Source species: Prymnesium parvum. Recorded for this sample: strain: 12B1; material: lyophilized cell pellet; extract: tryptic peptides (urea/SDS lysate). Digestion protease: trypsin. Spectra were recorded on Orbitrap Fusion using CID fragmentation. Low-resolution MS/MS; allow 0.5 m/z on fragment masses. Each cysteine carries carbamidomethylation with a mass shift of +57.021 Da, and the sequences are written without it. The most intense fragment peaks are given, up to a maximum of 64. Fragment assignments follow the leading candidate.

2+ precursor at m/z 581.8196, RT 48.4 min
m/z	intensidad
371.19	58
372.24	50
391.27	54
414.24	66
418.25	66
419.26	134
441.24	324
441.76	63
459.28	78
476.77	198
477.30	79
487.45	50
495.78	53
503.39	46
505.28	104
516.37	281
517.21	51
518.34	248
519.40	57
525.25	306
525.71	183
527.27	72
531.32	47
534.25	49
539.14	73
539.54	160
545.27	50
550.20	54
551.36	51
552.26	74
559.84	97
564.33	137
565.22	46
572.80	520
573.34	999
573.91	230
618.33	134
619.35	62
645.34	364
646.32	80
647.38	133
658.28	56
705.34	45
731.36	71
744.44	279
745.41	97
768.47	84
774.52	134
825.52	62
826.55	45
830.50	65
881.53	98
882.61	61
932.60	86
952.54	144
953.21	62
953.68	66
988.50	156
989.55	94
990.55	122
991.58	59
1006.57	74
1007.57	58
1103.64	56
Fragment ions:
516.37  y4
645.34  y5 +E
881.53  y7 +HV
441.24  y7^2
952.54  y8 +A
476.77  y8^2
525.25  y9^2 +P
518.34  b5
647.38  b6 +E
988.50  b9 +PMI
391.27  a4
419.26  y3 or b4
744.44  y6 or b7
572.80  parent-H2O^2
517.21  y4+i
519.40  b5+i
646.32  y5+i
882.61  y7+i
989.55  b9+i
ID: LPAHVEPMIR - 99%
Modifications: none
Molecular formula: C52H87N15O13S
Error: -7.0 ppm
Share of listed intensity explained: 44%
Bonds covered: 6 of 9
Organism: Prymnesium parvum
Order not shown by the fragments: H4-V5, P7-I9